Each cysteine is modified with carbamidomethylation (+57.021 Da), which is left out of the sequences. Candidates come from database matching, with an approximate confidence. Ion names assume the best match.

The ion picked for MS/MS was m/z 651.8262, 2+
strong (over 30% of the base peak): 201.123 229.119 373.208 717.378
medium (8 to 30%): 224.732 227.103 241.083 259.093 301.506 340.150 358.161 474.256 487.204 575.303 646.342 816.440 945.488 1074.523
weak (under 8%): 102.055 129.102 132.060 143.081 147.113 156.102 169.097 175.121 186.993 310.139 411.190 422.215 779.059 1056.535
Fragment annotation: immonium E at 102.055; y1-H2O at 129.102; internal AA at 143.081; y1 at 147.113; a2 at 201.123; internal PE at 227.103; b2 at 229.119; internal EE-H2O at 241.083; internal EE at 259.093; b3-H2O at 340.150; b3 at 358.161; y3 at 373.208; y4 at 474.256; b4 at 487.204; y5 at 575.303; y6 at 646.342; y7 at 717.378; y8 at 816.440; y9 at 945.488; y10 at 1074.523
Best candidate: DIEEVAATTPEK
Chance of being right: 0.99
Chemical formula: C55H91N13O23 | Error: +2.1 ppm | Share of listed intensity explained: 81% | Cleavages seen: 9 of 11 | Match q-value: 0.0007 | From protein: Succinate--CoA ligase [ADP-forming] subunit beta (sucC, A0ABY6IA98) | Protein's organism: Streptomyces peucetius | Measured neutral mass: 1301.638 Da | Peptide ends: one end was not made by the enzyme

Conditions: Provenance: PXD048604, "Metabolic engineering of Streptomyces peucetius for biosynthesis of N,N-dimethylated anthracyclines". Source organism: Streptomyces peucetius subsp. caesius. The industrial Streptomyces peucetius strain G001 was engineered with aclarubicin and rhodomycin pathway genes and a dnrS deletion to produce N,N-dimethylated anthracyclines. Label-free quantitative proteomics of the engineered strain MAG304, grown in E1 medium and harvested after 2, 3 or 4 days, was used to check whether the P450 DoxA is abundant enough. Biomass lysed in SDS buffer, chloroform-methanol precipitation, RapiGest, DTT/iodoacetamide, trypsin digestion, StageTip C18 desalting; nanoLC (HSS T3 C18) on Q Exactive HF, positive DDA, MaxQuant LFQ. The proteins had been digested by trypsin. Mass spectrometer Q Exactive HF, fragmentation HCD.